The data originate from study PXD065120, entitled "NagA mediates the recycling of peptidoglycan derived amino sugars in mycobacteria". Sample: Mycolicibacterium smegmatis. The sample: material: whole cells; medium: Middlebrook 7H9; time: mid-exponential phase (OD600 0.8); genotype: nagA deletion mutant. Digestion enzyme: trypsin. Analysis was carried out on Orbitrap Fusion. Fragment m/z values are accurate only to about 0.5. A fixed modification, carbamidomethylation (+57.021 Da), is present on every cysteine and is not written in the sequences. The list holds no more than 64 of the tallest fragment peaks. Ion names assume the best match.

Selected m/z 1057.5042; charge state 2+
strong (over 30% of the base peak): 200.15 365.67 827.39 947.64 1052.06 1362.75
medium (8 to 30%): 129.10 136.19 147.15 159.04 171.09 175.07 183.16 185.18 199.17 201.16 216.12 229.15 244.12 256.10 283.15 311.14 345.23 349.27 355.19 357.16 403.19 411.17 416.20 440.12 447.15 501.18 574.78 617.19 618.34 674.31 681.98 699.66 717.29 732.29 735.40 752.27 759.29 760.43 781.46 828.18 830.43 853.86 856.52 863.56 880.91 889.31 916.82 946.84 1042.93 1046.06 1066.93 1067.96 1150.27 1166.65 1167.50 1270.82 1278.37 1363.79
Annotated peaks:
175.07  y1
229.15  y2-NH3
283.15  a2
311.14  b2
345.23  y3
440.12  b3
681.98  y12^2
735.40  b6-NH3
752.27  b6
781.46  y6
1166.65  y10
1167.50  y10 M+1
1362.75  y12
1363.79  y12 M+1
Match: YFENPTPVTGQVFCEVAR
Confidence: 0.99
Modifications: only the fixed ones
Formula: C95H140N24O29S
Matched intensity: 21%
Backbone bonds with an ion: 7 of 17
Observed mass: 2112.994 Da